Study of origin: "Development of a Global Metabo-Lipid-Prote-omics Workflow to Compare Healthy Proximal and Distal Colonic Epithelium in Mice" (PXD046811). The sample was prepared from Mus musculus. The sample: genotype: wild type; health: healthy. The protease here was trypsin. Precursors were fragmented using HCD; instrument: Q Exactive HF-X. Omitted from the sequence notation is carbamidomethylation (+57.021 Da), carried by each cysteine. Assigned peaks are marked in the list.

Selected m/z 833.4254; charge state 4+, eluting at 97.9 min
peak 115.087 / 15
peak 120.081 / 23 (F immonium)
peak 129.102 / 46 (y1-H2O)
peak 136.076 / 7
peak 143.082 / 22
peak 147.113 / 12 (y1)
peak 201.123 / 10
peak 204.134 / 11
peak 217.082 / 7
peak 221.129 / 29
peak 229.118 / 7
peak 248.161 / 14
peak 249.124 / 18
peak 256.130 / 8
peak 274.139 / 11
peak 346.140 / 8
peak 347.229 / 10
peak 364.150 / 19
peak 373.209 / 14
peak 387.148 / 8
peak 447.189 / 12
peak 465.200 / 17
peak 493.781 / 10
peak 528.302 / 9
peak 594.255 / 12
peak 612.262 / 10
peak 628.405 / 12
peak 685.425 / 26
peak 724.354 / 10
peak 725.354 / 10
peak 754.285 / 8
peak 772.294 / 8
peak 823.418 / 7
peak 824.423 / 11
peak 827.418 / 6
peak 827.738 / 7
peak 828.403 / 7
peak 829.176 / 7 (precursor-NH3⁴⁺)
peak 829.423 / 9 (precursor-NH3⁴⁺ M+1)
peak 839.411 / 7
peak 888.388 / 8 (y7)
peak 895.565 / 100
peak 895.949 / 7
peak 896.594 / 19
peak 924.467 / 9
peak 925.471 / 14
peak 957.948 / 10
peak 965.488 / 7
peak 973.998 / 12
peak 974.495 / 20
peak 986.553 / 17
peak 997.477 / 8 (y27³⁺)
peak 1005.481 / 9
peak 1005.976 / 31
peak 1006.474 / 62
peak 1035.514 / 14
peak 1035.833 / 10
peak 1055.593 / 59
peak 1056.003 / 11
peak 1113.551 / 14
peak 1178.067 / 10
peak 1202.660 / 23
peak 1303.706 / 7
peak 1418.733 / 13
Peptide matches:
* KVITAFNDGLNHLDSLKGTFASLSELHCDK, low, 60%
Precursor neutral mass: 3329.672 Da